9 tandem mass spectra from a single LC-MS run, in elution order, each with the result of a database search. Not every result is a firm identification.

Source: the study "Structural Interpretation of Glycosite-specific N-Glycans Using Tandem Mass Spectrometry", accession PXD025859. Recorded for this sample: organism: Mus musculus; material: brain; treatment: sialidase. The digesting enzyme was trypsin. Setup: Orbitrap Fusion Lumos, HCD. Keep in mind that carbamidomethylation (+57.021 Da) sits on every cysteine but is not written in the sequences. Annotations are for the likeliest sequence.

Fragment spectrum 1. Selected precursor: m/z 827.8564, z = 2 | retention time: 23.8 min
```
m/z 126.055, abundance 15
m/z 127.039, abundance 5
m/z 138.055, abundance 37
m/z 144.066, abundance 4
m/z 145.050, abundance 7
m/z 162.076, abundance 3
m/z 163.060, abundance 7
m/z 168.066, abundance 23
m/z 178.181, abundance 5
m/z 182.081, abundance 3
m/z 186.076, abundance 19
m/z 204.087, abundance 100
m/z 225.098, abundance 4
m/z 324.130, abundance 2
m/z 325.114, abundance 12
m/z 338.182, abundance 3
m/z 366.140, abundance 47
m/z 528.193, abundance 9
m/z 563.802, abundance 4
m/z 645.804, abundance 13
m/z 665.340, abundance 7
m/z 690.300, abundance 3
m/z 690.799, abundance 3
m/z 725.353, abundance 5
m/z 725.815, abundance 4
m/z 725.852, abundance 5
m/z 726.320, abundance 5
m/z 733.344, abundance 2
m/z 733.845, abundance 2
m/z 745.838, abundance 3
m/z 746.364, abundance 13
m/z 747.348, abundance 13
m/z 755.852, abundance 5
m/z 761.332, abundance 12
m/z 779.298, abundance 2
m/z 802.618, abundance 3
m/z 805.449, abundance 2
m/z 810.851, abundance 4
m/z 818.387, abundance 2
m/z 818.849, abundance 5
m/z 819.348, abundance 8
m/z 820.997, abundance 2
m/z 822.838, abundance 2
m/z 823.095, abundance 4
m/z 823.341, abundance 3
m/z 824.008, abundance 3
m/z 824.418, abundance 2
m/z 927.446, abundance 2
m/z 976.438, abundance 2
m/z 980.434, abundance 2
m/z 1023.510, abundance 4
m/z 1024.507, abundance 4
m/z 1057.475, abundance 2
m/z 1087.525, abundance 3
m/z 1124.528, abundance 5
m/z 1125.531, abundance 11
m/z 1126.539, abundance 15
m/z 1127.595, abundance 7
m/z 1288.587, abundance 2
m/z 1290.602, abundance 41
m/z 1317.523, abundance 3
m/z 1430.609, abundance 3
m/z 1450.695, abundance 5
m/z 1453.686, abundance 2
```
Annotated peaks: nothing assigned
Peptide call: no peptide assigned

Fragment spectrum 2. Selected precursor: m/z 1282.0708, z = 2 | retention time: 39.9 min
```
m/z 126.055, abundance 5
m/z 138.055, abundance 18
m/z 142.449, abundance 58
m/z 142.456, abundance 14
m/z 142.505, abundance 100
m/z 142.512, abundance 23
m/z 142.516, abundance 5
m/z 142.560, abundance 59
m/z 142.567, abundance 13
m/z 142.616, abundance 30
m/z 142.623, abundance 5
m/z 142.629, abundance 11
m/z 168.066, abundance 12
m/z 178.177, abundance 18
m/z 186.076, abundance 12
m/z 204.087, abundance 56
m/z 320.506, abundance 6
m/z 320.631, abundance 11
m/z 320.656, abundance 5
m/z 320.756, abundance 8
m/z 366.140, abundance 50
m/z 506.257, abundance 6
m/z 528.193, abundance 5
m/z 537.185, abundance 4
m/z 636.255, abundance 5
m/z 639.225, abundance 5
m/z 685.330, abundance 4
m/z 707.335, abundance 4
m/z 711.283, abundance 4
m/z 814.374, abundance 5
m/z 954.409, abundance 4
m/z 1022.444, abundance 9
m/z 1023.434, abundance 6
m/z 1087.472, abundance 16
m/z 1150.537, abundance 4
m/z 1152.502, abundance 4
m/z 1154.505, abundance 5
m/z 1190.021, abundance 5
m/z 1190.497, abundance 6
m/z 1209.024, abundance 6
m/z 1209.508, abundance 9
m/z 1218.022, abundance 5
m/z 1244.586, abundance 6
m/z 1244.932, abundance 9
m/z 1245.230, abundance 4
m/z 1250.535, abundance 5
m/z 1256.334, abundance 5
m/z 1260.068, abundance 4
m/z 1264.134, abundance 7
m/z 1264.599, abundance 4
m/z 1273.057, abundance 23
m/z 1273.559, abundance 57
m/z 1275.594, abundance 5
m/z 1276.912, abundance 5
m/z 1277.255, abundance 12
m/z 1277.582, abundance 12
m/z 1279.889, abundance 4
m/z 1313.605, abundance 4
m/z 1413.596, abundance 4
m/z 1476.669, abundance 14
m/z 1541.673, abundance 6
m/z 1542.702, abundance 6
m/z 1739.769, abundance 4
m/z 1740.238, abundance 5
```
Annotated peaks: y5 = 506.257, y7 = 707.335, y10 = 1022.444, y11 = 1150.537, y12 = 1313.605, y13 = 1476.669, y20++ = 1154.505, y21++ = 1190.021, b6 = 685.330, b7 = 814.374, b10 = 1087.472, b11 = 1250.535, b12 = 1413.596, b13 = 1541.673, b22++ = 1209.024, prec-H2O++ = 1273.057, prec-NH3++ = 1273.559
Peptide call: AIAHYEQ[Deamidated]SADYYKGEESNSSANK
Confidence in the match: almost certain, 98%
Competing matches: none in contention
Bond coverage: 11 of 22

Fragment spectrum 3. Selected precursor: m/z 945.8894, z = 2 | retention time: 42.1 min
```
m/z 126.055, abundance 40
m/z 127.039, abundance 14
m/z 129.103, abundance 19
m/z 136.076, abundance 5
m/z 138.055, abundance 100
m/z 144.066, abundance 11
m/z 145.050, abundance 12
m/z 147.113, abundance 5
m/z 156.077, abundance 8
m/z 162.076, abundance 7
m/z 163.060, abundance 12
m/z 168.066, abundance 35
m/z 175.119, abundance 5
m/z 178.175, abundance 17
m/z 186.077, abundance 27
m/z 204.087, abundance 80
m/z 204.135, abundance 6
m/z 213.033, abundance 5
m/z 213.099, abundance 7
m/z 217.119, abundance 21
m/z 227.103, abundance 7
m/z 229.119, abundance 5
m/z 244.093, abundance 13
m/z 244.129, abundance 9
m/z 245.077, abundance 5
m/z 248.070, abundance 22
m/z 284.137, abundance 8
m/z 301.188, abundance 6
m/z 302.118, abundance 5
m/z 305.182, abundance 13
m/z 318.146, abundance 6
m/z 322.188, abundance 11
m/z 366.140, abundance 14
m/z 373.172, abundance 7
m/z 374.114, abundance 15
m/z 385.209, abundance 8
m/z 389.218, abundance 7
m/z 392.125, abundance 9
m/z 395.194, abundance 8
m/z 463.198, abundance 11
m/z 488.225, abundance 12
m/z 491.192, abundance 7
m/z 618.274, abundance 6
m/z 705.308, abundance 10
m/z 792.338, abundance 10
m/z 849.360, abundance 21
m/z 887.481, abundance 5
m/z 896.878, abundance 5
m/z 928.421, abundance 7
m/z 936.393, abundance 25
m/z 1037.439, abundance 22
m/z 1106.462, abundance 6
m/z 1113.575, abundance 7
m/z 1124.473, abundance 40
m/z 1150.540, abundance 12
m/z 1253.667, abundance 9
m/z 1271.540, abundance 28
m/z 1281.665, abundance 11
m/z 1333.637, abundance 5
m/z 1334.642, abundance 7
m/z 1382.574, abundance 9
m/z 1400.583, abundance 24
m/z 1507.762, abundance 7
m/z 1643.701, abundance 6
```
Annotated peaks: y1 = 147.113, y2 = 204.135, y3 = 305.182, y6 = 618.274, y7 = 705.308, y8 = 792.338, y9 = 849.360, y10 = 936.393, y11 = 1037.439, y12 = 1124.473, y13 = 1271.540, y14 = 1400.583, y17 = 1643.701, b2 = 248.070, b4 = 392.125, b5 = 491.192, y1-H2O = 129.103, y12-H2O = 1106.462, y14-H2O = 1382.574, b4-H2O = 374.114, a5 = 463.198, internal SGV = 244.129, internal SGVE = 373.172
Peptide call: SCSGVEFSTSGSSN[Ammonia-loss]TDTGK
Confidence in the match: more likely than not, 70%
Competing matches: another sequence or form [less likely, 30%]

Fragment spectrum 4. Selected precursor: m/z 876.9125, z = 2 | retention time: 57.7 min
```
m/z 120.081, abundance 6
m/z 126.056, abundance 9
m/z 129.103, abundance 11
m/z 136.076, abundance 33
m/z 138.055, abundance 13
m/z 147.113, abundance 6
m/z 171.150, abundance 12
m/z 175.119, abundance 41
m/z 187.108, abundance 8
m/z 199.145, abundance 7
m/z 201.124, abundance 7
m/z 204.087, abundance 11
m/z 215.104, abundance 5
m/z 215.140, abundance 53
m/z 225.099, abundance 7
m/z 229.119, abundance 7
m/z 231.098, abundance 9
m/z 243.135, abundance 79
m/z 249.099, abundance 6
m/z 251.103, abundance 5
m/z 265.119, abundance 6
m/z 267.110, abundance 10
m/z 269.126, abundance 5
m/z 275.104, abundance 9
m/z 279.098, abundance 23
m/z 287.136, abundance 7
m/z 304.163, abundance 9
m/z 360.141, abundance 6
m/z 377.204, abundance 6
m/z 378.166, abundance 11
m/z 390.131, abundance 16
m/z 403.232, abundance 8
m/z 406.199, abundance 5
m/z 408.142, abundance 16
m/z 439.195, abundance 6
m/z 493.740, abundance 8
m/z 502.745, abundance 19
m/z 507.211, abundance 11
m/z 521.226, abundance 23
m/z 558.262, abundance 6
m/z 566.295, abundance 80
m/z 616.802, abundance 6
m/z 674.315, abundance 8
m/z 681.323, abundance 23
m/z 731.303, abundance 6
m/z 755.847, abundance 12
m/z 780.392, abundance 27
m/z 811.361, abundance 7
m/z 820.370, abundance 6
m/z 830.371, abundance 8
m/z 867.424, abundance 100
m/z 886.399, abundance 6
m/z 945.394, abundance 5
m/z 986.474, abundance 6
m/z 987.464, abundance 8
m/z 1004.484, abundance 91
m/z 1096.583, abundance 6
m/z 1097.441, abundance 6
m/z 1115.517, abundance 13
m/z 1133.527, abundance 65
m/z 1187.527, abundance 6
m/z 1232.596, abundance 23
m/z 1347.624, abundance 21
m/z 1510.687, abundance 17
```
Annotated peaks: y1 = 175.119, y2 = 304.163, y3 = 403.232, y4 = 566.295, y5 = 681.323, y6 = 780.392, y7 = 867.424, y8 = 1004.484, y8++ = 502.745, y9 = 1133.527, y10 = 1232.596, y10++ = 616.802, y11 = 1347.624, y11++ = 674.315, y12 = 1510.687, y12++ = 755.847, y13++ = 820.370, b2 = 243.135, b3 = 406.199, b4 = 521.226, b7 = 886.399, b10 = 1187.527, y2-NH3 = 287.136, y8-H2O = 986.474, y8-NH3 = 987.464, y8-H2O++ = 493.740, y9-H2O = 1115.517, y9-H2O++ = 558.262, y13-H2O++ = 811.361, a2 = 215.140, internal SV = 187.108, internal VE-CO = 201.124, internal N[Deamidated]V = 215.104, internal HS = 225.099, internal VE = 229.119, internal EH-H2O = 249.099, internal YN[Deamidated]-CO = 251.103, internal EH = 267.110, internal YN[Deamidated] = 279.098, internal YN[Deamidated]V = 378.166, internal EYN[Deamidated]-H2O = 390.131, internal EYN[Deamidated] = 408.142, internal HSVD = 439.195, internal EYN[Deamidated]V = 507.211, imm. Y = 136.076
Peptide call: IEYN[Deamidated]VEHSVDYVER
Confidence in the match: almost certain, 99%
Competing matches: none in contention
Bond coverage: 13 of 13

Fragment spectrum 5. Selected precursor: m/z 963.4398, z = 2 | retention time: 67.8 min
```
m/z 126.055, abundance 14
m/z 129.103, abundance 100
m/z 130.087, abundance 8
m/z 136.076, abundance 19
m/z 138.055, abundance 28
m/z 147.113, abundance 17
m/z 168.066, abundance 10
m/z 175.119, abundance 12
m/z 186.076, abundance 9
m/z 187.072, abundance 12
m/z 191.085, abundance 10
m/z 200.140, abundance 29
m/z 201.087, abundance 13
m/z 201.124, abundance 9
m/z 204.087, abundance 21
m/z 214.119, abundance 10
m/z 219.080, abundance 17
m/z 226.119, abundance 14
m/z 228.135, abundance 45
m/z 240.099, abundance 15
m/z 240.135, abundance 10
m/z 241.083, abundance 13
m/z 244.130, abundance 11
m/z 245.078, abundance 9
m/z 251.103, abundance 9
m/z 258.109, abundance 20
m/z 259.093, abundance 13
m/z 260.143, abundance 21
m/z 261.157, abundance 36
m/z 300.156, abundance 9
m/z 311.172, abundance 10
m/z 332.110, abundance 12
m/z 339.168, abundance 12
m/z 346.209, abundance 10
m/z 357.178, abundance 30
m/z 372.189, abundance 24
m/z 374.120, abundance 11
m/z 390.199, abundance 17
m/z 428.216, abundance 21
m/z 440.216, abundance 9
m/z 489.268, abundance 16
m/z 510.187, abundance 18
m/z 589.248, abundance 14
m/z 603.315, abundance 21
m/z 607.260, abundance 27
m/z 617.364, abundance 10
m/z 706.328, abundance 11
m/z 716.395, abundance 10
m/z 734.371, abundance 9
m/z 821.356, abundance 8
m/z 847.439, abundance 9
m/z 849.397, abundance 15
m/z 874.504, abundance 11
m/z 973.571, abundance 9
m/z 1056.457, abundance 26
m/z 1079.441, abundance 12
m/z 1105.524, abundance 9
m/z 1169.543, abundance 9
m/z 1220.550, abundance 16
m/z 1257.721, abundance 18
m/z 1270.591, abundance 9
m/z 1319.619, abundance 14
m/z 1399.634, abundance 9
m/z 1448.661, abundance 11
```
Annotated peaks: y1 = 147.113, y2 = 261.157, y3 = 390.199, y4 = 489.268, y5 = 603.315, y6 = 716.395, y7 = 847.439, y9 = 1105.524, y10 = 1220.550, y11 = 1319.619, y12 = 1448.661, b2 = 219.080, b5 = 607.260, b6 = 706.328, b7 = 821.356, b9 = 1079.441, y1-H2O = 129.103, y1-NH3 = 130.087, y2-NH3 = 244.130, y3-H2O = 372.189, b3-H2O = 332.110, b5-H2O = 589.248, a2 = 191.085, internal DEQ[Deamidated] = 374.120
Peptide call: MSMKEVDEQ[Deamidated]MLNVQ[Deamidated]NK
Confidence in the match: highly likely, 95%
Competing matches: none in contention
Bond coverage: 12 of 15

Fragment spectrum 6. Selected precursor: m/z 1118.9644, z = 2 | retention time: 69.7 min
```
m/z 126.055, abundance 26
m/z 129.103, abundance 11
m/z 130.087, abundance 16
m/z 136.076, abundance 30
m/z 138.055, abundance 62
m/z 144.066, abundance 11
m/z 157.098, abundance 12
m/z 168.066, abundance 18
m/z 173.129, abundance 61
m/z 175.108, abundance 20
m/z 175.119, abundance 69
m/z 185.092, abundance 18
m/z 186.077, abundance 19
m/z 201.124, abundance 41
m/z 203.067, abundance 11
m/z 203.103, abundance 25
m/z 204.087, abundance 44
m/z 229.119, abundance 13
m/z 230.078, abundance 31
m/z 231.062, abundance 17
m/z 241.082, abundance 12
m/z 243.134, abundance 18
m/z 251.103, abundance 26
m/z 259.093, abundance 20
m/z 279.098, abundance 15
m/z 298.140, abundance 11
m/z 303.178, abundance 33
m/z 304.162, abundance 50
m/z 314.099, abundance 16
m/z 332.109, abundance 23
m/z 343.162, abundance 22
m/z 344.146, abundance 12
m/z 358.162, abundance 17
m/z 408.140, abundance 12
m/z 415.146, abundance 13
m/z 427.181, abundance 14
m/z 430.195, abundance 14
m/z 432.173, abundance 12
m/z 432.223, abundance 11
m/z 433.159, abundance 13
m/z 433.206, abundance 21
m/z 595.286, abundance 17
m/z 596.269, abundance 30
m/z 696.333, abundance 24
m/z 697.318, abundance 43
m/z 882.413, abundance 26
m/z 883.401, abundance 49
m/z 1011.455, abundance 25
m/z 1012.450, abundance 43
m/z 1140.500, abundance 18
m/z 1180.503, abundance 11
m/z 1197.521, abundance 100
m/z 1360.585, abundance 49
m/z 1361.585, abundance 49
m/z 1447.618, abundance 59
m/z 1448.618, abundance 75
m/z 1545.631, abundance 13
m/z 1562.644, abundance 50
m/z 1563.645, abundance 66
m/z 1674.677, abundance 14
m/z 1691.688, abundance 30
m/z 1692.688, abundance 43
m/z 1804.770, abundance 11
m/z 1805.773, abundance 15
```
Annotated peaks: y1 = 175.119, y2 = 304.162, y3 = 433.206, y4 = 596.269, y5 = 697.318, y6 = 883.401, y7 = 1012.450, y8 = 1140.500, y9 = 1197.521, y10 = 1360.585, y11 = 1447.618, y12 = 1562.644, y13 = 1691.688, y14 = 1804.770, b2 = 203.103, b4 = 433.159, y9-NH3 = 1180.503, y12-NH3 = 1545.631, b2-H2O = 185.092, b4-H2O = 415.146, a2 = 175.108, internal DL-CO = 201.124, internal DS = 203.067, internal DL = 229.119, internal N[Deamidated]D = 231.062, internal EQ[Deamidated]-H2O = 241.082, internal LE = 243.134, internal SY = 251.103, internal EQ[Deamidated] = 259.093, internal TN[Deamidated]D-H2O = 314.099, internal TN[Deamidated]D = 332.109, internal N[Deamidated]DL = 344.146, internal DLE = 358.162, imm. Y = 136.076, y10 iso1 = 1361.585, y11 iso1 = 1448.618, y12 iso1 = 1563.645, y13 iso1 = 1692.688, y14 iso1 = 1805.773
Peptide call: TTN[Deamidated]DLEDSYGQEWTYEQ[Deamidated]R
Confidence in the match: more likely than not, 80%
Competing matches: TTN[Deamidated]DLEDSYGQ[Deamidated]EWTYEQR [less likely, 15%]
Localization is not certain.

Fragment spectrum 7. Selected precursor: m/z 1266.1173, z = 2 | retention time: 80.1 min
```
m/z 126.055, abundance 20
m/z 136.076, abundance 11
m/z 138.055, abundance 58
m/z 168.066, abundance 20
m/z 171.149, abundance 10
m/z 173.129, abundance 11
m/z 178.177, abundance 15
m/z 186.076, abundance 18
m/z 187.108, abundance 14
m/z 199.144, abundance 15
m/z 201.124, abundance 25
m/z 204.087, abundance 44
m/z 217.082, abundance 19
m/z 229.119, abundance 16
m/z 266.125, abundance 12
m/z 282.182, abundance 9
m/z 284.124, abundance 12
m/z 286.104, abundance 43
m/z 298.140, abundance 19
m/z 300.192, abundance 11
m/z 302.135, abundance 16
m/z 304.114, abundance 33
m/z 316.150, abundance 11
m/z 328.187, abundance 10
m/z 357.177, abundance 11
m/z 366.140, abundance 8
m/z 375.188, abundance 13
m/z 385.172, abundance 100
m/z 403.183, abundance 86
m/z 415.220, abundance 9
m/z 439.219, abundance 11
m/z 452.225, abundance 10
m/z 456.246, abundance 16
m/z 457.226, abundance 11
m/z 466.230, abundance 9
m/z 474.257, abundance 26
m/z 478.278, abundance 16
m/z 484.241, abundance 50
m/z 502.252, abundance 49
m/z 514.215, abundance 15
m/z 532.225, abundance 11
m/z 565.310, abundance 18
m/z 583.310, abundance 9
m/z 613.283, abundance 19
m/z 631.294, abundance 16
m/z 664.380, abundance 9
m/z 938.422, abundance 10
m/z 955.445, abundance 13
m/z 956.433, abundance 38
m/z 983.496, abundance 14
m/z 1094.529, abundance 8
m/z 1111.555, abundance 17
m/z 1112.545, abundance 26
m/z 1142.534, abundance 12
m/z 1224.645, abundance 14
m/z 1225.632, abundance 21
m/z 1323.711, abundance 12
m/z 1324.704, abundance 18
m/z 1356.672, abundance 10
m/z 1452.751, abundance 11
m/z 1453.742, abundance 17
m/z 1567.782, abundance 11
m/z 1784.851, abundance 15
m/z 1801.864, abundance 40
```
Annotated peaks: b2 = 201.124, b3 = 300.192, b4 = 415.220, b5 = 502.252, b6 = 631.294, b3-H2O = 282.182, b5-H2O = 484.241, b6-H2O = 613.283, a2 = 173.129, a5 = 474.257
Peptide call: TVVDSEGRTETTVTRHEADSSPR selected as M+1
Confidence in the match: less likely, 35%
Competing matches: another sequence or form [more likely than not, 65%]

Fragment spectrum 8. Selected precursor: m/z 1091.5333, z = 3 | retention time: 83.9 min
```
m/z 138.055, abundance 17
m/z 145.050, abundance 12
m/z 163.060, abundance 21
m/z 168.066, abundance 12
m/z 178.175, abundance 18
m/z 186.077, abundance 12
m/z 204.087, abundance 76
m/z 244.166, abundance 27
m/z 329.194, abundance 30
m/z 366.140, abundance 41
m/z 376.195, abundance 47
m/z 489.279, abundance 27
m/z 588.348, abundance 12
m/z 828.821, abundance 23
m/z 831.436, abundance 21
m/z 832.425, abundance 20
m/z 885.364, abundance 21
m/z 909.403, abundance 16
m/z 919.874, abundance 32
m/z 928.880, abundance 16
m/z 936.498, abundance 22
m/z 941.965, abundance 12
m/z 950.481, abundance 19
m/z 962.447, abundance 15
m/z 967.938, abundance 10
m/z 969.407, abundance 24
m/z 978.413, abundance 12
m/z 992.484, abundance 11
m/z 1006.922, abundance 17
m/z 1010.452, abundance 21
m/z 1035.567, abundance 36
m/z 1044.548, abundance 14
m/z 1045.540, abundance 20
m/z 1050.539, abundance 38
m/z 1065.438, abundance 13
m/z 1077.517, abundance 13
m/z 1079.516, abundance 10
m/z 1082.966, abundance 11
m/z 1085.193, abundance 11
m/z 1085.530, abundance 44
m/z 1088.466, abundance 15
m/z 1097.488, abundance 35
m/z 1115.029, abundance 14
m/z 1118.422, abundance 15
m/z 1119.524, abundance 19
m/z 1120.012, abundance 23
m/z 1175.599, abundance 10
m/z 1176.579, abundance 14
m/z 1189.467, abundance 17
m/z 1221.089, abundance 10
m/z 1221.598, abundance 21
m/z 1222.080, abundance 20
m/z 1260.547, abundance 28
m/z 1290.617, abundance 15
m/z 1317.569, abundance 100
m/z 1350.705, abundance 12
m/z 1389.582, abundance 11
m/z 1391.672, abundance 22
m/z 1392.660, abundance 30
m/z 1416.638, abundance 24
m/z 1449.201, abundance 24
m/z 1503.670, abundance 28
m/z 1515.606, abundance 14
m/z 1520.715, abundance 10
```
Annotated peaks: y3 = 376.195, y4 = 489.279, y5 = 588.348, y7 = 831.436, y9 = 1044.548, y10 = 1175.599, y11 = 1290.617, y12 = 1391.672, y13 = 1520.715, y18++ = 962.447, y20++ = 1119.524, b8 = 936.498, b9 = 1035.567, b20++ = 1115.029, b22++ = 1221.598, b25++ = 1392.660, b26++ = 1449.201, y13-NH3 = 1503.670, prec-H2O+++ = 1085.530
Peptide call: LNDHFPLVVWQTGSGTQ[Deamidated]TN[Deamidated]MNVNEVISNR
Confidence in the match: less likely, 30%
Competing matches: LNDHFPLVVWQTGSGTQ[Deamidated]TNMNVN[Deamidated]EVISNR [less likely, 20%]; LNDHFPLVVWQ[Deamidated]TGSGTQTN[Deamidated]MNVNEVISNR [less likely, 15%]; LNDHFPLVVWQTGSGTQ[Deamidated]TNMN[Deamidated]VNEVISNR [less likely, 10%]; another sequence or form [less likely, 25%]
Localization is not certain.

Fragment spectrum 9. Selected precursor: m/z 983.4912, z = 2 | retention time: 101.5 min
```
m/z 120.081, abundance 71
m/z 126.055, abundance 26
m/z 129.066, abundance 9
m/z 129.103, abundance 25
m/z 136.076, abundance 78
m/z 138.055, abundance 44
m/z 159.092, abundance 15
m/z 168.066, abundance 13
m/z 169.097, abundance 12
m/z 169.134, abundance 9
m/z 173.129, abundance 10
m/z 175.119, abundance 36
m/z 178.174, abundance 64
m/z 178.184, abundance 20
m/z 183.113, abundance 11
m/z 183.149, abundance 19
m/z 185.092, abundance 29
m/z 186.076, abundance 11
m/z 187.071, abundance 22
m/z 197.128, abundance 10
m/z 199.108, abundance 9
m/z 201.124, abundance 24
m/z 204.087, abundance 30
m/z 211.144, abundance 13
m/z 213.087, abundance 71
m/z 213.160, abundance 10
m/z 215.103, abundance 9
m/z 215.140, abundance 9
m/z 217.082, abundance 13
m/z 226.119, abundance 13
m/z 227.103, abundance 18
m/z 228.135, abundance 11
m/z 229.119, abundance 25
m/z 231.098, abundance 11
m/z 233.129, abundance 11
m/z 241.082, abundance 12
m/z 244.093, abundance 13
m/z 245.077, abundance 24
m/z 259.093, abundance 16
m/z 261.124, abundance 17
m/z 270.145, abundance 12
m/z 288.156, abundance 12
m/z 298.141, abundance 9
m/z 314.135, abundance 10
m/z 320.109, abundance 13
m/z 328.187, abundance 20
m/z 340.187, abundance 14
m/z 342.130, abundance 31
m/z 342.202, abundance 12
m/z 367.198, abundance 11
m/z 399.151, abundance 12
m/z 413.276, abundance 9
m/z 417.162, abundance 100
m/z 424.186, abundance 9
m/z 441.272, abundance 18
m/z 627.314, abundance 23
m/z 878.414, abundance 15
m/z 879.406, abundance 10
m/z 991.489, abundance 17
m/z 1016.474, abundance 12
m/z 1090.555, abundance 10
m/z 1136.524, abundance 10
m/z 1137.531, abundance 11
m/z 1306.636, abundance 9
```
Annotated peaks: y3 = 320.109, y4 = 417.162, b2 = 213.160, b3 = 328.187, b4 = 441.272, y2-H2O = 187.071, y4-H2O = 399.151, a4 = 413.276, internal PDE = 342.130, internal DIL = 342.202, imm. F = 120.081, imm. Y = 136.076
Peptide call: IVDILYATDEGFVIPDEG
Confidence in the match: more likely than not, 80%
Competing matches: another sequence or form [less likely, 20%]